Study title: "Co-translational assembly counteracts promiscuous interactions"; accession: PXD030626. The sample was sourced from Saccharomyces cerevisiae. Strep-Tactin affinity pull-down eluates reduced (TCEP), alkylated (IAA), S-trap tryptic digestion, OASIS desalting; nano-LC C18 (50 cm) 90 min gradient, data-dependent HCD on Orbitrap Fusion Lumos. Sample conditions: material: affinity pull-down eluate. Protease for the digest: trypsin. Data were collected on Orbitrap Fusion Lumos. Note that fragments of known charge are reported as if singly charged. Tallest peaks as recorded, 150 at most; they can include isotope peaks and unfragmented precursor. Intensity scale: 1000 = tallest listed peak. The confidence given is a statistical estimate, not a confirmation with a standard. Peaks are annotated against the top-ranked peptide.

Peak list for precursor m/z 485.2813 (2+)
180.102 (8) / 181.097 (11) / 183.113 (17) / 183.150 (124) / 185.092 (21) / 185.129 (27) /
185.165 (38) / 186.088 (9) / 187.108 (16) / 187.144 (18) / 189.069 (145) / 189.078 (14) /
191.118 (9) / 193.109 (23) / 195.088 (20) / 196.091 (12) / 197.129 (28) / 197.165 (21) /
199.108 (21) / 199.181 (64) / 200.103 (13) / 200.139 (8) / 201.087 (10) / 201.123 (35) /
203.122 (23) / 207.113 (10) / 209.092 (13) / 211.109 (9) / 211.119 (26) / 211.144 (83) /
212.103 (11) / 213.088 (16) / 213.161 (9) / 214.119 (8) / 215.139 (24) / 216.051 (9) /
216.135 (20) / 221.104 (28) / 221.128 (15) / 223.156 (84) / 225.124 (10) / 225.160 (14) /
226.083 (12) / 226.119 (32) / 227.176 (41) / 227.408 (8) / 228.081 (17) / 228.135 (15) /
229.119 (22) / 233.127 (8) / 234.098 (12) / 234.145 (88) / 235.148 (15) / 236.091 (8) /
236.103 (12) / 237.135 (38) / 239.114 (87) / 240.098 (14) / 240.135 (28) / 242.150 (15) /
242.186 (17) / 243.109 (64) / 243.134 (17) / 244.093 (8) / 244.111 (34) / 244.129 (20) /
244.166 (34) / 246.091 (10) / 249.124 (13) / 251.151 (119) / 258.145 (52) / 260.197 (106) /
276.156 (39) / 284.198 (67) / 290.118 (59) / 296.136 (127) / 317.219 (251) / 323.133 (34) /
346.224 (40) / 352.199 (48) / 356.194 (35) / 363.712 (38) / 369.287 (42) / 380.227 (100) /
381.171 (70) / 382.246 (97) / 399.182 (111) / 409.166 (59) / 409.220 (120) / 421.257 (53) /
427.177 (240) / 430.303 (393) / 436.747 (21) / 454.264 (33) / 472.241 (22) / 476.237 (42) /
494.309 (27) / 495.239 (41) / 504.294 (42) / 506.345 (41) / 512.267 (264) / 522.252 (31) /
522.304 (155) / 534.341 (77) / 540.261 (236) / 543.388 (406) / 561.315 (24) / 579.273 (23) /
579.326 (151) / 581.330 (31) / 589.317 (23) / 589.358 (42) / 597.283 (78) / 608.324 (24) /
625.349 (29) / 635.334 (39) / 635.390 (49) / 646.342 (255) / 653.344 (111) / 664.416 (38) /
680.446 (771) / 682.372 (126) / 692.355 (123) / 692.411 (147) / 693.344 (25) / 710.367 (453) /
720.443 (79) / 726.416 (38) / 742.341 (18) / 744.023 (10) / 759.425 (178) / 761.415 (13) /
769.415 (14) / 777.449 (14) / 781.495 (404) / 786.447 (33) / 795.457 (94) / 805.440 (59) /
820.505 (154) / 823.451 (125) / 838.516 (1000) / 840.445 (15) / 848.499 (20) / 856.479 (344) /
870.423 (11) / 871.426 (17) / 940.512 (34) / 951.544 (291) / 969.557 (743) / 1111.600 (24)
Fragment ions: {"260.197": "y2", "317.219": "y3", "430.303": "y4", "543.388": "y5", "680.446": "y6", "781.495": "y7", "838.516": "y8", "189.069": "b2", "290.118": "b3", "427.177": "b4", "540.261": "b5", "653.344": "b6", "710.367": "b7", "823.451": "b8", "242.186": "y2-H2O", "382.246": "y7-H2O^2", "820.505": "y8-H2O", "409.166": "b4-H2O", "522.252": "b5-H2O", "635.334": "b6-H2O", "692.355": "b7-H2O", "805.440": "b8-H2O", "399.182": "a4", "512.267": "a5", "625.349": "a6", "682.372": "a7", "795.457": "a8", "969.557": "parent", "199.181": "internal IL-CO", "211.119": "internal TH-CO", "221.104": "internal TH-H2O", "223.156": "internal HI-CO", "227.176": "internal IL", "239.114": "internal TH", "251.151": "internal HI", "284.198": "internal ILG", "296.136": "internal GTH", "352.199": "internal THI", "409.220": "internal GTHI", "421.257": "internal HILG"}
Peptide call: MGTHILGIK
Confidence: 99%
Error: +0.3 ppm | Intensity explained: 63% | Cleavages seen: 8 of 8 | Measured neutral mass: 968.548 Da